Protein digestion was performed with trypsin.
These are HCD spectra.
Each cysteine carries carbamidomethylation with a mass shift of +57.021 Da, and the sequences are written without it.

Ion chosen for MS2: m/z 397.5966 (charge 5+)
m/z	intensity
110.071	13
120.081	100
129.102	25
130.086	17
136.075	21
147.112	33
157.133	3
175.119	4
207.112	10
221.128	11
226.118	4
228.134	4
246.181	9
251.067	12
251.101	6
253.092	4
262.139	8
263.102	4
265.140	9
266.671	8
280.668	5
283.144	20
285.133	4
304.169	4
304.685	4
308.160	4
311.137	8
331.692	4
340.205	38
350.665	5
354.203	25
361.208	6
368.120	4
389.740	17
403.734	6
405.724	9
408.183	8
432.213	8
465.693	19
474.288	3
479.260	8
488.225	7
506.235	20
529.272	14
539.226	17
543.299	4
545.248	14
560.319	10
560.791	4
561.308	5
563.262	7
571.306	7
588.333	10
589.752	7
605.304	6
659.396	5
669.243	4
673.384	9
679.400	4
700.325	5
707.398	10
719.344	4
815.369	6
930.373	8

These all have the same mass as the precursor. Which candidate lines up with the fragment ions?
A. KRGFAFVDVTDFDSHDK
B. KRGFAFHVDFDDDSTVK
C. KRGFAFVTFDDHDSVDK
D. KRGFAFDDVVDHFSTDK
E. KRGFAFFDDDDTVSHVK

Chosen: C (KRGFAFVTFDDHDSVDK).

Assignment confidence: 99%
Peak annotations:
* 147.112 = y1+
* 262.139 = y2+
* 361.208 = y3+
* 563.262 = y5+
* 700.325 = y6+
* 350.665 = y6++
* 408.183 = y7++
* 930.373 = y8+
* 465.693 = y8++
* 539.226 = y9++
* 589.752 = y10++
* 280.668 = b5++
* 707.398 = b6+
* 354.203 = b6++
* 403.734 = b7++
* 129.102 = y1-H2O+
* 130.086 = y1-NH3+
* 545.248 = y5-H2O+
* 543.299 = b5-NH3+
* 679.400 = a6+
* 253.092 = internal DH
* 263.102 = internal FD
* 368.120 = internal DDH
* 110.071 = immonium H
* 120.081 = immonium F